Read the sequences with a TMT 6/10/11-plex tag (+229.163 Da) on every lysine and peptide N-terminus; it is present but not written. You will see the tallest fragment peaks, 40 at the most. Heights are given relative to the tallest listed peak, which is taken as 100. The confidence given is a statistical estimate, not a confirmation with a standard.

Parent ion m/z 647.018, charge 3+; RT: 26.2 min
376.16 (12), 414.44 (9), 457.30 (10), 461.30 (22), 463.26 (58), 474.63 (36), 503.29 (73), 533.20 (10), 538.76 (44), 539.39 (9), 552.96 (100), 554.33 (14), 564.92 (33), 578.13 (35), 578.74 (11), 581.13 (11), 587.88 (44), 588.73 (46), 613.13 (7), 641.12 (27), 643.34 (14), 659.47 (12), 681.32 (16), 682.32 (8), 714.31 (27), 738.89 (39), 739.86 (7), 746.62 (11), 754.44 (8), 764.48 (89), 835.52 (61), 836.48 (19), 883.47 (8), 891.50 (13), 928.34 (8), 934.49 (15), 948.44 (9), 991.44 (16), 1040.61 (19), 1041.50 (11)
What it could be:
- VQADAPHGVAWDSK | near certain, 99%
Mods: only the fixed ones | Elemental formula: C81[13C]8H137N21[15N]2O25 | Backbone bonds with an ion: 11 of 13 | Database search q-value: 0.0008 | Protein match: Ubiquitin carboxyl-terminal hydrolase 7 (USP7, Q93009) | Position in protein: 195-208 | Cleavage: one end was not made by the enzyme
What each peak is:
y1: 376.16
b2: 457.30
y2: 463.26
b7(2+): 474.63
b8(2+): 503.29
b9(2+): 552.96
y8(2+): 564.92
y3: 578.13
b10(2+): 588.73
y9(2+): 613.13
precursor-H2O(3+): 641.12
b4: 643.34
b11(2+): 681.32
b5: 714.31
b12(2+): 738.89
y4: 764.48
y5: 835.52
y5 M+1: 836.48
y6: 934.49
b7: 948.44
y7: 991.44

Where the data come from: This one is from Homo sapiens. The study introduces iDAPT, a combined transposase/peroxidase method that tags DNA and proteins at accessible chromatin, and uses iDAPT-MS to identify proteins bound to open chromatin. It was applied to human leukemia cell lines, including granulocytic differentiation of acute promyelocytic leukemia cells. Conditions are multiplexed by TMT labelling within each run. Digestion was done with trypsin. Note that the data were acquired on LTQ Orbitrap with CID fragmentation. The fragment scans are low resolution (about ±0.5 m/z).